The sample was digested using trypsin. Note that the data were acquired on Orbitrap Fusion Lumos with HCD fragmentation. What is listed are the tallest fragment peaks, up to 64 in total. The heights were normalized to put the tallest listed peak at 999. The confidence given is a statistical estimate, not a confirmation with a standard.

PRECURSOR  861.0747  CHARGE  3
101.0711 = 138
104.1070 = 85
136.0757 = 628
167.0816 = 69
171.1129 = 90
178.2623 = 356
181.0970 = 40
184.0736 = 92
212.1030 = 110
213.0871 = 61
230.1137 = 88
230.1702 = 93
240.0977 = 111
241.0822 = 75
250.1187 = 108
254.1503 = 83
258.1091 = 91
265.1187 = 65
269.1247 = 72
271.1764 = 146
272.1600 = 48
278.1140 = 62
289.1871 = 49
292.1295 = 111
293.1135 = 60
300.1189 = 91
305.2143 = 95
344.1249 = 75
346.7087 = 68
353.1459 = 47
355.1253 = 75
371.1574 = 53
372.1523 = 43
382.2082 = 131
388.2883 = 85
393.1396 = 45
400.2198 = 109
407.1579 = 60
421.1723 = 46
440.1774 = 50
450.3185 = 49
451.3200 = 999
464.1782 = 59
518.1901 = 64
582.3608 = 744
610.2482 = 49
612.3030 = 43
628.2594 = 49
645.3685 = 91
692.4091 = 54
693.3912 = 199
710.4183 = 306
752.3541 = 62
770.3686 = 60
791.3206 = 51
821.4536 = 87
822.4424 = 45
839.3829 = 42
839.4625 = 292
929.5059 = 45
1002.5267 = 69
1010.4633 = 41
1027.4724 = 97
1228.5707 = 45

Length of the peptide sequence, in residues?
20 amino acid residues.

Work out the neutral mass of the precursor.
In daltons, 2580.202, from (m/z − 1.00728) × 3.

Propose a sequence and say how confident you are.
{"LGTQPDSASSTYQENYEQMK(+304.21)": "firm, 99%"}

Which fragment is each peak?
- 451.3200: y1
- 582.3608: y2
- 136.0757: immonium Y
- 710.4183: y3
- 839.4625: y4
- 693.3912: y3-NH3
- 101.0711: immonium Q
- 382.2082: b4-H2O
- 240.0977: int(QE-H2O)
- 292.1295: int(YQ)
- 212.1030: int(TQ-H2O)
- 400.2198: b4
- 250.1187: int(NY-CO)
- 1027.4724: b11-H2O
- 305.2143: whole tag
- 258.1091: int(QE)
- 300.1189: int(PDS)
- 171.1129: b2
- 230.1137: int(TQ)
- 821.4536: y4-H2O
- 254.1503: b3-H2O
- 1002.5267: y5
- 265.1187: int(TY)
- 752.3541: b8-H2O
- 278.1140: int(NY)
- 213.0871: int(PD)
- 293.1135: int(YE)
- 407.1579: int(ENY)
- 770.3686: b8
- 692.4091: y3-H2O
- 371.1574: int(PDSA)
- 272.1600: b3
- 421.1723: int(YQE)
- 822.4424: y4-NH3
- 372.1523: int(QEN)
- 612.3030: b6
- 839.3829: b9-H2O

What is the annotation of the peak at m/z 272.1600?
m/z 272.1600 is b3: the first 3 residues (LGT), charge 1+.

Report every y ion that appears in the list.
y1, y2, y3, y4 and y5.

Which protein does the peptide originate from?
Methylcrotonoyl-CoA carboxylase beta chain, mitochondrial (Mccc2, Q3ULD5), residues 31 to 50.